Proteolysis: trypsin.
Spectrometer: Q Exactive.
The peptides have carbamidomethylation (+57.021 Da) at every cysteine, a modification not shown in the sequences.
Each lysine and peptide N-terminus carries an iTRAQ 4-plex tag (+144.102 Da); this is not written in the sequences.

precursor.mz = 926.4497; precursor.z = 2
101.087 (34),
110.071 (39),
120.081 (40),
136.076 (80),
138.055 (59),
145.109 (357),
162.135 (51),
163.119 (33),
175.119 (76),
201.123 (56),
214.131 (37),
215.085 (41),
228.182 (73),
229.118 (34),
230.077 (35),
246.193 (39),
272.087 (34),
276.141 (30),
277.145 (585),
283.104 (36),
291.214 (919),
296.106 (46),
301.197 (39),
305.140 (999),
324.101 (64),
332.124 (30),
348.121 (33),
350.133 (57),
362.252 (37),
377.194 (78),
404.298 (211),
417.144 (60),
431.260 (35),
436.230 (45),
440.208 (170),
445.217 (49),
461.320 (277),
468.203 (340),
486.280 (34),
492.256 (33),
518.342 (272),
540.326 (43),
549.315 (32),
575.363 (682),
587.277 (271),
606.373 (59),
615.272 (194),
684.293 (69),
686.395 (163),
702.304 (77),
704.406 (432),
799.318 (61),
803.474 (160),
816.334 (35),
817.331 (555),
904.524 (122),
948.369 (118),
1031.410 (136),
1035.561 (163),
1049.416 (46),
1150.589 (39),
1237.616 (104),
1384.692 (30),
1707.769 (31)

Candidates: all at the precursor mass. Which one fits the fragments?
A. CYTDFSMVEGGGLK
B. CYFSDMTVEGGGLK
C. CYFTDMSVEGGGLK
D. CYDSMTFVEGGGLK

B. Series b and y, matched ions: 11 for A, 19 for B, 13 for C and 11 for D.

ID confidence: 99%
Assignments: imm F = 120.081; imm Y = 136.076; whole tag = 145.109; internal-TV = 201.123; internal-VE = 229.118; a1 = 277.145; y1 = 291.214; b1 = 305.140; internal-FSD-18 = 332.124; internal-DMT = 348.121; internal-FSD = 350.133; y2 = 404.298; a2 = 440.208; y3 = 461.320; b2 = 468.203; y4 = 518.342; y5 = 575.363; a3 = 587.277; b3 = 615.272; b4-18 = 684.293; y6-18 = 686.395; b4 = 702.304; y6 = 704.406; b5-18 = 799.318; y7 = 803.474; b5 = 817.331; y8 = 904.524; b6 = 948.369; b7-18 = 1031.410; y9 = 1035.561; b7 = 1049.416; y10 = 1150.589; y11 = 1237.616; y12 = 1384.692